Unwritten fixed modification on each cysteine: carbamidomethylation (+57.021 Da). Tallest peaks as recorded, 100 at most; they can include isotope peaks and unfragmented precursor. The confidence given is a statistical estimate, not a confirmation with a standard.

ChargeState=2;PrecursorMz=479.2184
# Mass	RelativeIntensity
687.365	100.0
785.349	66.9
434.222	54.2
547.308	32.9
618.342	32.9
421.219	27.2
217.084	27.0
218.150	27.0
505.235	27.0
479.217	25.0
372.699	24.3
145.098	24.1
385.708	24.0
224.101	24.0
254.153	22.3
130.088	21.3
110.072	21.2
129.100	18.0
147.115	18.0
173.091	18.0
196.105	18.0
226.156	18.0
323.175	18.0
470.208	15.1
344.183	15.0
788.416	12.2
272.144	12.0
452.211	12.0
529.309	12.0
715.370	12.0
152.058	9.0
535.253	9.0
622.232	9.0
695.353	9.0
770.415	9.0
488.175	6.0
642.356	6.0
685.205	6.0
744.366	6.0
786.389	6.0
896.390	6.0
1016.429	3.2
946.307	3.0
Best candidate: ATS[Phospho]ALSEAK 0.99
Mods: phosphorylation on S3 | Elemental formula: C36H65N10O18P | Matched intensity: 53%
Ions assigned:
147.12  y1
218.15  y2
434.22  y4
547.31  y5
618.34  y6
785.35  y7
173.09  b2
130.09  y1-17
687.37  y7-98
344.18  y7-98^2
788.42  y8-98
145.10  a2
470.21  precursor-18^2
479.22  precursor^2

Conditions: The material is from Arabidopsis thaliana. Proteins were digested with trypsin. What were the spectra measured on? TripleTOF 5600.